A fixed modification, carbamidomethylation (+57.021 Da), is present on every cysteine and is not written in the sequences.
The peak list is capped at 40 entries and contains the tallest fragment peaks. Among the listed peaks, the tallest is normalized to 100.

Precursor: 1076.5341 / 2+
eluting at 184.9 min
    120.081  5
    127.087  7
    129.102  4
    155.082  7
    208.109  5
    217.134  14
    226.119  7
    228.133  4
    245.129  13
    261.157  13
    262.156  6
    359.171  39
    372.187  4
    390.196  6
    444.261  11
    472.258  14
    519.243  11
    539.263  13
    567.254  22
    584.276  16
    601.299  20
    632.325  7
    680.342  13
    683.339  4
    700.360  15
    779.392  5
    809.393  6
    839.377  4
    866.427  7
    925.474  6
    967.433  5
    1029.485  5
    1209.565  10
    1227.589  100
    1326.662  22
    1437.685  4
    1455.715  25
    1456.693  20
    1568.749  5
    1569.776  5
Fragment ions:
1227.59: y10+
359.17: internal-PFN
1455.72: y12+
1326.66: y11+
567.25: b6-NH3+
601.30: internal-PFNLE
584.28: b6+
472.26: internal-PFNL
217.13: internal-PF-CO
261.16: y2+
245.13: internal-PF
680.34: b7-NH3+
519.24: y4+
1209.57: y10-H2O+
127.09: a2+
632.33: y5+
866.43: y7+
155.08: b2+
226.12: b3+
390.20: y3+
809.39: b8-NH3+
925.47: b9+
1029.49: y8+
779.39: y6+
208.11: b3-H2O+
120.08: immonium F
228.13: internal-NL
372.19: y3-H2O+
1437.69: y12-H2O+
129.10: y1-H2O+
Interpretation: GPAPFNLEVPTYSFLEENK
Conf.: 0.99
Also possible: none
Explained intensity: 83%; Order not fixed by the main ion series: G1-P2, P4-N6, P10-T11, N18-K19

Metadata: Proteins were proteolysed with trypsin. MS/MS acquired on Q Exactive.